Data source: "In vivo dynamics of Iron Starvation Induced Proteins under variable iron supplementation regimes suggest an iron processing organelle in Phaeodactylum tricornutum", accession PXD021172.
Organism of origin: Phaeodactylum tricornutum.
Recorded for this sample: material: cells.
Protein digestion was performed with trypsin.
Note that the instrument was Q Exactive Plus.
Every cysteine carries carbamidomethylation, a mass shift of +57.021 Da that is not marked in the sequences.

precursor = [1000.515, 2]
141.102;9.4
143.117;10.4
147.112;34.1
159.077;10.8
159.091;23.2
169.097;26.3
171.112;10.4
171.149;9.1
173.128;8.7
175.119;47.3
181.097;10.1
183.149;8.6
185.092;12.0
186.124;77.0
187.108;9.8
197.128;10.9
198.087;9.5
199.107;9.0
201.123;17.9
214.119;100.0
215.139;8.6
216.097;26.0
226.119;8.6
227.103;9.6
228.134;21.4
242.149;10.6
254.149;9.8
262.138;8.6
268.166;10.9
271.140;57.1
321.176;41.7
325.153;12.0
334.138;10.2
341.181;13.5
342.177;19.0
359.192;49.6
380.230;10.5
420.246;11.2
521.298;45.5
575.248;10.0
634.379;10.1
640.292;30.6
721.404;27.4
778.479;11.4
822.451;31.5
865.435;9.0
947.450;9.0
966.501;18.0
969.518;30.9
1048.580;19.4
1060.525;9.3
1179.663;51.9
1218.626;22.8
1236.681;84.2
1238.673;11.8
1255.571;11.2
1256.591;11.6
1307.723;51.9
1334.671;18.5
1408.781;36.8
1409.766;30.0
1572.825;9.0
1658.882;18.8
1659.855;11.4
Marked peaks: 147.112 (y1); 159.077 (internal-AS); 169.097 (internal-VS-18); 173.128 (internal-SL-28); 186.124 (a2); 187.108 (internal-VS); 197.128 (internal-LT-18); 198.087 (internal-GAS-18); 201.123 (internal-SL); 214.119 (b2); 215.139 (internal-LT); 216.097 (internal-GAS); 226.119 (internal-AGP); 228.134 (internal-VGA); 268.166 (internal-GPL); 271.140 (b3); 321.176 (y3); 325.153 (b4-17); 342.177 (b4); 420.246 (y4); 521.298 (y5); 575.248 (b6-17); 634.379 (y6); 721.404 (y7); 822.451 (y8); 969.518 (y9); 1179.663 (y11); 1236.681 (y12); 1307.723 (y13); 1408.781 (y14); 1658.882 (y16)
Proposed peptides:
1) NVGASYTAGPLFTSLTVSSK | fairly high, 90%
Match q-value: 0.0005; From protein: Uncharacterized protein (PHATRDRAFT_50236, B7GDE6); Taxon: Phaeodactylum tricornutum; Neutral mass: 1999.015 Da; Cleavage: one end was not made by the enzyme; Order not fixed by the main ion series: N1-V2, S5-Y6, P10-L11